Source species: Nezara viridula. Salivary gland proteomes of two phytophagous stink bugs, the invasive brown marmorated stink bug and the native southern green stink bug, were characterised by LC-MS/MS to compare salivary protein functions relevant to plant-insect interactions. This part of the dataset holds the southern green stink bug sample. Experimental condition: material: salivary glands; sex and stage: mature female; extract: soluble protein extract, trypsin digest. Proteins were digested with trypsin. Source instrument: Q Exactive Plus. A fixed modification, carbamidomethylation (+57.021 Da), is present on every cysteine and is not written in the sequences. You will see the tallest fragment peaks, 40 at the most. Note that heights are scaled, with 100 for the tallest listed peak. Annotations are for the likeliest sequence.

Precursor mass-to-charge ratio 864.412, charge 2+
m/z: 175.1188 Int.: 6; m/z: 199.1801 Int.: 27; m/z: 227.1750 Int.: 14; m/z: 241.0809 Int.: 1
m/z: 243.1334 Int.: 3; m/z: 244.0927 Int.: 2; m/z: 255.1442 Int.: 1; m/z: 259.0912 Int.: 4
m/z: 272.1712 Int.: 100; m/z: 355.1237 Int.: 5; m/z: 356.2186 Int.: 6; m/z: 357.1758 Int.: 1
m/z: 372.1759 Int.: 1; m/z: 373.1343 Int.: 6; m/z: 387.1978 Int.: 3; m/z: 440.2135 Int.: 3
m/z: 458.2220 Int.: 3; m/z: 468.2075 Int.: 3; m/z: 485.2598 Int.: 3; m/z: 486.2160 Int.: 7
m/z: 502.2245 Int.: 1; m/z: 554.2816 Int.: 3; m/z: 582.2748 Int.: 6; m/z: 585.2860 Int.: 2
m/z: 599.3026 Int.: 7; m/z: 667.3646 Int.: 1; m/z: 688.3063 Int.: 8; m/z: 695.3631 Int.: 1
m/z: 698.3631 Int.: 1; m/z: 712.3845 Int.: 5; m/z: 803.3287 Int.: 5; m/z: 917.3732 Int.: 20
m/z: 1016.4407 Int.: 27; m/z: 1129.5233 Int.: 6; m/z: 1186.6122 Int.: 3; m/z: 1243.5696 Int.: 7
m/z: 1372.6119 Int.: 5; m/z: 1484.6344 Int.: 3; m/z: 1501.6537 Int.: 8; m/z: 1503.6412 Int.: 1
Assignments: y1 (175.1188), y2 (272.1712), y3 (387.1978), y4 (502.2245), y5 (688.3063), y6 (803.3287), y7 (917.3732), y8 (1016.4407), y9 (1129.5233), y10 (1243.5696), y11 (1372.6119), y12 (1501.6537), b2 (227.1750), b3 (356.2186), b4 (485.2598), b5 (599.3026), b6 (712.3845), y2-NH3 (255.1442), y12-NH3 (1484.6344), b5-NH3 (582.2748), b6-NH3 (695.3631), a2 (199.1801), internal EE-H2O (241.0809), internal IE (243.1334), internal EN (244.0927), internal EE (259.0912), internal EEN-H2O (355.1237), internal ENI (357.1758), internal IEE (372.1759), internal EEN (373.1343), internal IEEN (486.2160)
Candidate: LIEENIVNDWDDPR, probability 0.99
Mods: none
Molecular formula: C75H114N20O27
Calculated monoisotopic mass: 1726.8162 Da
Share of listed intensity explained: 94%
Bonds covered: 12 of 13
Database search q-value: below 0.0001
From protein: glutamine--tRNA ligase (NEZAVI_LOCUS9727, A0A9P0HEG5)
Organism: Nezara viridula
Neutral mass: 1726.809 Da